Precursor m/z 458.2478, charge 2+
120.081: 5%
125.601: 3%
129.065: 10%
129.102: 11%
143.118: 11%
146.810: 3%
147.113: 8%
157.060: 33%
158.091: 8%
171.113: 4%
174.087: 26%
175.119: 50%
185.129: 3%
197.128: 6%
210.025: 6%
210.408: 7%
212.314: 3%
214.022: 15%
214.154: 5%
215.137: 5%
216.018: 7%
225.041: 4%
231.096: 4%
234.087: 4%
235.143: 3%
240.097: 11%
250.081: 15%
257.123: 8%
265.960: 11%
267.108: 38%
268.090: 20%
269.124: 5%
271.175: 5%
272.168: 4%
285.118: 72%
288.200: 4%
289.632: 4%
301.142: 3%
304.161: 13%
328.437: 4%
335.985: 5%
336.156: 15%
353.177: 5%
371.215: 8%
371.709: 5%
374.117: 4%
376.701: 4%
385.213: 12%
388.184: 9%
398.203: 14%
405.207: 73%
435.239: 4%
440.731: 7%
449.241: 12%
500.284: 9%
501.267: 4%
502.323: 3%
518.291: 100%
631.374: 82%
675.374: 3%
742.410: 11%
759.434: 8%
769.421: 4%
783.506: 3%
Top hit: (+27.99)-QQLLTER (90%)
Chemical formula: C38H66N12O14
Bond coverage: 6 of 6
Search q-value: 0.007
Precursor neutral mass: 914.481 Da
Residues whose order the peaks leave open: none
Marked peaks:
- 129.065: a1
- 157.060: b1
- 158.091: y1-NH3
- 175.119: y1
- 197.128: internal-LT-H2O
- 215.137: internal-LT
- 231.096: internal-TE
- 257.123: a2
- 267.108: b2-H2O
- 268.090: b2-NH3
- 285.118: b2
- 304.161: y2
- 371.215: y6-H2O^2
- 371.709: y6-NH3^2
- 388.184: y3-NH3
- 398.203: b3
- 405.207: y3
- 449.241: prec-H2O^2
- 500.284: y4-H2O
- 501.267: y4-NH3
- 518.291: y4
- 631.374: y5
- 742.410: y6-NH3
- 759.434: y6

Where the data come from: Recorded for this sample: organism: Mus musculus; strain: RAW264.7; material: macrophage cells; extract: co-immunoprecipitate, in-gel tryptic digest. Cleavage enzyme: trypsin. How were the spectra acquired? On Q Exactive HF, using HCD.